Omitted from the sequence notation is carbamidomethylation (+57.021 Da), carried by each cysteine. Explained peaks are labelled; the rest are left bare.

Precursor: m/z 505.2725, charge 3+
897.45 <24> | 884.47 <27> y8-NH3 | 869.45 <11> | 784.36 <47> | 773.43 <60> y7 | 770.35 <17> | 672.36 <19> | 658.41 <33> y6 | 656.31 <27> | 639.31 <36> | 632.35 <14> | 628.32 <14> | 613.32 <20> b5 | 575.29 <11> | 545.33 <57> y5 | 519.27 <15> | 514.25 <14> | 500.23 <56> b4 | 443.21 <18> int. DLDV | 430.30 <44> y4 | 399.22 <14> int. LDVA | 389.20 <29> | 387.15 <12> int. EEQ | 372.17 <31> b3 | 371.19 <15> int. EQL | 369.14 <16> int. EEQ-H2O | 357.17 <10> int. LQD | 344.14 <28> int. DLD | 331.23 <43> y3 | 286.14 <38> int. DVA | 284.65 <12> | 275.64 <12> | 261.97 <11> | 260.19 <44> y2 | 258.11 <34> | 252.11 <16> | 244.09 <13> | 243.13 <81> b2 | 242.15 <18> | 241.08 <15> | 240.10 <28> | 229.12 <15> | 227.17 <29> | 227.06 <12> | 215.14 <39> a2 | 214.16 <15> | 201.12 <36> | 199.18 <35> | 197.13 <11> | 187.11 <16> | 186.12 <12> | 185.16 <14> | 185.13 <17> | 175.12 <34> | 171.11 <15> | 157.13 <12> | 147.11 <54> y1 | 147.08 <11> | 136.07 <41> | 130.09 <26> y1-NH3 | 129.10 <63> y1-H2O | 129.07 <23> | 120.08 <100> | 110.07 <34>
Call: LEEQLQDLDVALK
How sure: very high
Could also be: -
Chemical formula: C66H112N16O24; Share of listed intensity explained: 47%; Bonds covered: 11 of 12; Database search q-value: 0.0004; Protein's organism: Homo sapiens; Precursor neutral mass: 1512.796 Da

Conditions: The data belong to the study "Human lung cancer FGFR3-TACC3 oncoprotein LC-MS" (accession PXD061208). organism=Homo sapiens. Sample conditions: strain: A549; material: cell lysate immunoprecipitate; genotype: FGFR3 overexpression; extract: anti-FLAG immunoprecipitation. The peptides come from proteins digested with trypsin. Data were collected with HCD fragmentation on Orbitrap Exploris 480.